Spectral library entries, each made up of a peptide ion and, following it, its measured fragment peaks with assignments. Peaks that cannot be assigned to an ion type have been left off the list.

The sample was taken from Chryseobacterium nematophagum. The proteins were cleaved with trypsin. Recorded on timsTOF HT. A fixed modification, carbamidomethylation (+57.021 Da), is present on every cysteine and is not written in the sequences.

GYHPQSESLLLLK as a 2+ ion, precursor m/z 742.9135
    260.1966|2 = y2
    340.1392|7 = b3-H2O
    358.1550|7 = b3
    373.2814|1 = y3
    435.1783|1 = b8-NH3²⁺
    486.3652|1 = y4
    491.2274|1 = b9-H2O²⁺
    604.3104|1 = b11-H2O²⁺
    868.3598|3 = b8-H2O
    886.3749|2 = b8
    902.5612|2 = y8
    981.4390|2 = b9-H2O
    999.4451|4 = b9
    1112.5365|9 = b10
    1127.6672|18 = y10
    1225.6219|8 = b11
    1246.7097|4 = y11-H2O
    1264.7225|15 = y11
    1338.7023|2 = b12
    1427.7889|2 = y12
    1484.8198|100 = p
Match confidence: firm, 99%

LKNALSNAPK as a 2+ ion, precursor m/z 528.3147
    242.1882|1 = b2
    299.1711|3 = int(NAL)
    315.1971|2 = y3
    338.2203|1 = b3-H2O
    339.2024|2 = b3-NH3
    356.2274|5 = b3
    410.2329|1 = b4-NH3
    412.2197|2 = y4-NH3
    429.2451|3 = y4
    463.2583|4 = y9-NH3²⁺
    498.2633|4 = y5-H2O
    499.2500|6 = y5-NH3
    516.2803|15 = y5
    540.3456|1 = b5
    612.3470|1 = y6-NH3
    629.3616|23 = y6
    700.4049|20 = y7
    741.4169|1 = b7
    796.4354|3 = y8-H2O
    797.4208|15 = y8-NH3
    812.4657|5 = b8
    814.4424|100 = y8
    942.5370|31 = y9
    1055.6155|19 = p
Match confidence: firm, 99%